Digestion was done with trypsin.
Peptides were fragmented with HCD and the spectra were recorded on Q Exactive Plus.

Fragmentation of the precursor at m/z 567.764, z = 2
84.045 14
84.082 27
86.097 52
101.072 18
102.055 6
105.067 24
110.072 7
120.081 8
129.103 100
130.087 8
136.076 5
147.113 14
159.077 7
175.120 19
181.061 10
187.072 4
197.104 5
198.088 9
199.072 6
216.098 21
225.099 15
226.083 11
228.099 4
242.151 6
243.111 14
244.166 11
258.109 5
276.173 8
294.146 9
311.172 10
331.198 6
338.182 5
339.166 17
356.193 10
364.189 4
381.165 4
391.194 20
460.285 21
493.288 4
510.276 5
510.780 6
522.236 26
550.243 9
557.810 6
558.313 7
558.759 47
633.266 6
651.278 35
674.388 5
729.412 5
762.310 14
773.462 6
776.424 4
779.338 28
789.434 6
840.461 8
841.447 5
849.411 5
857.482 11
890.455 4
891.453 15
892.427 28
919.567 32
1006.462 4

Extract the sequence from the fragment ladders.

A precursor at m/z 567.764 with charge 2+ means a neutral mass of 1133.513 Da.

y ions: C-terminus first, starting mass water plus a proton (19.018):
y1 175.120: +156.102 = R
y3 391.194: +216.074 = a mass that would fit C + L/I, or D + T, or E + S
y4 522.236: +131.042 = M
y5 651.278: +129.042 = E
y6 779.338: +128.060 = Q
y7 892.427: +113.089 = L/I
y8 1006.462: +114.035 = N
MH+ - last y ion: 128.06 = Q

b ions read from the N-terminal end; the starting point is a proton (1.007):
b2 243.111: +242.104 = a mass that would fit N + Q
b3 356.193: +113.082 = L/I

Reading, N- to C-terminus: QNLQEM{216.074}R (unresolved stretches are given as masses). Each L may be isoleucine.

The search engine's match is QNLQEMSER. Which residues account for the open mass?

- SE: calculated 216.075, observed 216.074
The peptide's calculated mass is 1133.514 Da.

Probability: 99%
Ion assignments:
m/z 175.120: y1
m/z 391.194: y3
m/z 522.236: y4
m/z 651.278: y5
m/z 779.338: y6
m/z 892.427: y7
m/z 1006.462: y8
m/z 243.111: b2
m/z 356.193: b3
m/z 633.266: y5-H2O
m/z 762.310: y6-NH3
m/z 381.165: y6-H2O++
m/z 225.099: b2-H2O
m/z 226.083: b2-NH3
m/z 338.182: b3-H2O
m/z 339.166: b3-NH3
m/z 101.072: a1
m/z 558.759: parent-H2O++
m/z 242.151: LQ internal
m/z 258.109: QE internal
m/z 84.045: E-H2O immonium
m/z 86.097: L/I immonium
m/z 102.055: E immonium